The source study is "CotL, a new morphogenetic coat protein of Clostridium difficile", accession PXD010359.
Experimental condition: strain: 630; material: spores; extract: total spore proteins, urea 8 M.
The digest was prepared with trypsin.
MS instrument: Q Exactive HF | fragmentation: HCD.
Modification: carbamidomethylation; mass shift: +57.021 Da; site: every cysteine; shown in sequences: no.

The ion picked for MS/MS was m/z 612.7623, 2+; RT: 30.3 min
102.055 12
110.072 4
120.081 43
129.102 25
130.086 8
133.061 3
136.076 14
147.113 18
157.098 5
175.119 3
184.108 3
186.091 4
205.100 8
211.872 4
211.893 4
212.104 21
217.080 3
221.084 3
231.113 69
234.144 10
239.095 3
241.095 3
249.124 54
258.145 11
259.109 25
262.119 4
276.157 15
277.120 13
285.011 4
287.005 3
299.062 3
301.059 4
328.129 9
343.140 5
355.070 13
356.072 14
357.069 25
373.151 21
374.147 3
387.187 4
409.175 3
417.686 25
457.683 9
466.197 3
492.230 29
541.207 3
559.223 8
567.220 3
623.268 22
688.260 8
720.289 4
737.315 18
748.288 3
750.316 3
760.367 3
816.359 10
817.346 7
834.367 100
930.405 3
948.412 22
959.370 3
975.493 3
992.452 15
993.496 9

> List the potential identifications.
1. EFNPNMSEEK (prob. 99%)

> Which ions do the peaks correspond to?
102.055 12 a1
110.072 4 unknown
120.081 43 Imm-F
129.102 25 y1-H2O
130.086 8 y1-NH3
133.061 3 unknown
136.076 14 unknown
147.113 18 y1
157.098 5 unknown
175.119 3 unknown
184.108 3 internal-NP-CO
186.091 4 unknown
205.100 8 unknown
211.872 4 unknown
211.893 4 unknown
212.104 21 internal-NP
217.080 3 unknown
221.084 3 unknown
231.113 69 unknown
234.144 10 unknown
239.095 3 unknown
241.095 3 unknown
249.124 54 a2
258.145 11 y2-H2O
259.109 25 b2-H2O
262.119 4 internal-FN
276.157 15 y2
277.120 13 b2
285.011 4 unknown
287.005 3 unknown
299.062 3 unknown
301.059 4 unknown
328.129 9 unknown
343.140 5 unknown
355.070 13 unknown
356.072 14 unknown
357.069 25 unknown
373.151 21 b3-H2O
374.147 3 unknown
387.187 4 y3-H2O
409.175 3 y7-NH3^2
417.686 25 y7^2
457.683 9 unknown
466.197 3 y8-NH3^2
492.230 29 y4
541.207 3 unknown
559.223 8 internal-PNMSE
567.220 3 unknown
623.268 22 y5
688.260 8 internal-PNMSEE
720.289 4 y6-NH3
737.315 18 y6
748.288 3 unknown
750.316 3 unknown
760.367 3 unknown
816.359 10 y7-H2O
817.346 7 y7-NH3
834.367 100 y7
930.405 3 y8-H2O
948.412 22 y8
959.370 3 unknown
975.493 3 unknown
992.452 15 unknown
993.496 9 unknown

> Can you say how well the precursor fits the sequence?
From the calculated m/z, 612.7637, an error of -2.3 ppm follows.

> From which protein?
Glycerol kinase (glpK2, Q18BQ0), residues 469 to 478.

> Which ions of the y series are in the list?
y1, y2, y4, y5, y6, y7 and y8.

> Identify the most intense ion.
It is y7 at m/z 834.367: the last 7 residues (PNMSEEK), charge 1+.